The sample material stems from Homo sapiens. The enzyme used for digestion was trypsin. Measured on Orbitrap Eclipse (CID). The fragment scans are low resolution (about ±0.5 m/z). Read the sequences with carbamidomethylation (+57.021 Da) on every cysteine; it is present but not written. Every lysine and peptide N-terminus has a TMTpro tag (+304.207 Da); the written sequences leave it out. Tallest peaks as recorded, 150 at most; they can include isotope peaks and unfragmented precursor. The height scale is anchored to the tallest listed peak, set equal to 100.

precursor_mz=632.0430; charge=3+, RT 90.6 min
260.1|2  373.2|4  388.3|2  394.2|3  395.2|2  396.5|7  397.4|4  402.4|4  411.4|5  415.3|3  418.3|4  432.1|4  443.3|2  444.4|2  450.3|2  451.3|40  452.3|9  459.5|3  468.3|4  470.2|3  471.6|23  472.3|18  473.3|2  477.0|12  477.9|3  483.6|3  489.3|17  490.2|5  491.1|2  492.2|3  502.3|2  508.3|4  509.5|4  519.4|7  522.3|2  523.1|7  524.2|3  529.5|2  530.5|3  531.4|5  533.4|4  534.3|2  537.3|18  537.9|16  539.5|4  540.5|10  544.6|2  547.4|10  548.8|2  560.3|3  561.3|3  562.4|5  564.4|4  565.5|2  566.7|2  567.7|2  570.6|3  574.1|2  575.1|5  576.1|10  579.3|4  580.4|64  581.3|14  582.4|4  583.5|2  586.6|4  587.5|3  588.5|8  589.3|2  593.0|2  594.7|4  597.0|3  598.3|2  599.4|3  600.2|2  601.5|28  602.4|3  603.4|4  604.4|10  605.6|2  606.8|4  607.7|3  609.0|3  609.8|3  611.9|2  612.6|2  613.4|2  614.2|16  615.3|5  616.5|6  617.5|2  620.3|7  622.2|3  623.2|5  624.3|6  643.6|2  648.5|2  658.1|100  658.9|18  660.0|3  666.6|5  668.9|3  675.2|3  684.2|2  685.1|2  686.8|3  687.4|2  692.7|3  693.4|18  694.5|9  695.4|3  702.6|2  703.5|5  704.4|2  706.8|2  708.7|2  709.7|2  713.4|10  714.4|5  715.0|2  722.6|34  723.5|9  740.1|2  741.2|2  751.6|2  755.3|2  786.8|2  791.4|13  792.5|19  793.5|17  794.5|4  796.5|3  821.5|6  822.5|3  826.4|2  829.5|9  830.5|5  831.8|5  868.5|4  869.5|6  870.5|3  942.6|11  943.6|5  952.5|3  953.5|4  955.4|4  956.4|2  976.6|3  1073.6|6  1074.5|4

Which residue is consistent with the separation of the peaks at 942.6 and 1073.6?
The gap comes to 131.0. The residue that fits is methionine (M), residue mass 131.0.

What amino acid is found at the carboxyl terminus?
It is lysine (K).

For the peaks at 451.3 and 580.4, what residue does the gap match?
The residue mass of glutamate (E) is 129.0, which matches the gap of 129.1.

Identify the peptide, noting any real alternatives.
LAPGWLMQLEK
ID confidence: 0.99

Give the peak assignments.
| m/z | ion |
|---|---|
| 418.3 | b1 |
| 451.3 | y1 |
| 452.3 | y1 iso1 |
| 471.6 | b6^2 |
| 477.0 | y5^2 |
| 489.3 | b2 |
| 490.2 | b2 iso1 |
| 537.3 | b7^2 |
| 580.4 | y2 |
| 581.3 | y2 iso1 |
| 601.5 | b8^2 |
| 658.1 | b9^2 |
| 693.4 | y3 |
| 694.5 | y3 iso1 |
| 713.4 | b10-H2O^2 |
| 722.6 | b10^2 |
| 821.5 | y4 |
| 822.5 | y4 iso1 |
| 829.5 | b5 |
| 830.5 | b5 iso1 |
| 942.6 | b6 |
| 943.6 | b6 iso1 |
| 952.5 | y5 |
| 1073.6 | b7 |
| 1074.5 | b7 iso1 |

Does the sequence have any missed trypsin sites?
Zero.

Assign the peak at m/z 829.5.
The annotation at m/z 829.5 is b5, which stands for the first 5 residues (LAPGW), charge 1+.

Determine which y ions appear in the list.
y1, y2, y3, y4 and y5.

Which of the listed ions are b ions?
b1, b2, b5, b6, b7, b8, b9 and b10.